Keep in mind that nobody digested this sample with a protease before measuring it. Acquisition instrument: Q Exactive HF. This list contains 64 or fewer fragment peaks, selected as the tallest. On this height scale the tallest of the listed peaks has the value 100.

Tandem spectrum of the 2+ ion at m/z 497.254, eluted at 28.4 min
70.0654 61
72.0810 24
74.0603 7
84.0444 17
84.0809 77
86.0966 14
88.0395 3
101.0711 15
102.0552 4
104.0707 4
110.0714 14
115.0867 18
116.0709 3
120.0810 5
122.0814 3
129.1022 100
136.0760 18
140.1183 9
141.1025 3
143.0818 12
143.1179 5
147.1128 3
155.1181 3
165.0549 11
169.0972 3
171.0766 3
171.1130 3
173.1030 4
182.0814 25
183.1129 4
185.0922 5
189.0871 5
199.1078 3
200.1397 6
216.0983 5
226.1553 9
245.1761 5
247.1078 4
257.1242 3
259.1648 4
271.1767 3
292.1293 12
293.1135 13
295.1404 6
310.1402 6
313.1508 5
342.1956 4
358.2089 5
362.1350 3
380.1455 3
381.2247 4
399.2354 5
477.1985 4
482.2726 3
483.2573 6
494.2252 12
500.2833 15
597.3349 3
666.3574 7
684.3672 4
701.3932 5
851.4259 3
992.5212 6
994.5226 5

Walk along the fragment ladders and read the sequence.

The precursor is at m/z 497.254, its charge is 2+, and its neutral mass is 992.493 Da.

y ladder from the C-terminus, baseline water + proton = 19.018:
y1 182.0814: +163.0636 = Y
y2 310.1402: +128.0588 = Q
y4 494.2252: +184.0850 = a gap, perhaps P + S
y? 851.4259: +357.2007 = an unread stretch
The whole peptide (MH+) lies 142.07 above the last y ion, matching possibly A + A

Take a proton (1.007) as the start and read the b series from the N-terminus:
b2 143.0818: +142.0745 = possibly A + A
b3 271.1767: +128.0949 = K
b4 399.2354: +128.0587 = Q
b5 500.2833: +101.0479 = T
b6 597.3349: +97.0516 = P
b7 684.3672: +87.0323 = S
Remainder from the last b ion to MH+ minus water: 291.12 = a gap, perhaps Q + Y

These steps get as far as [142.0745]KQTPSQY, leaving the gaps open.

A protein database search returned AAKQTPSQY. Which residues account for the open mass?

- AA: calculated 142.074, observed 142.0745
The peptide's calculated mass is 992.493 Da.

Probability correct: 99%
Annotated peaks: imm. K-NH3 at 84.08, imm. P at 70.07, y1 at 182.08, a2 at 115.09, imm. Y at 136.08, imm. Q-NH3 at 84.04, b5 at 500.28, imm. Q at 101.07, y2-NH3 at 293.11, y2-H2O at 292.13, b2 at 143.08, y4 at 494.23, b7-H2O at 666.36, imm. T at 74.06, b5-NH3 at 483.26, y2 at 310.14, PSQ-H2O internal at 295.14, PSQ internal at 313.15, KQT internal at 358.21, b4 at 399.24, y4-NH3 at 477.20, b7 at 684.37, b4-H2O at 381.22, b6 at 597.33, b3 at 271.18, b5-H2O at 482.27, y3-NH3 at 380.15, y7 at 851.43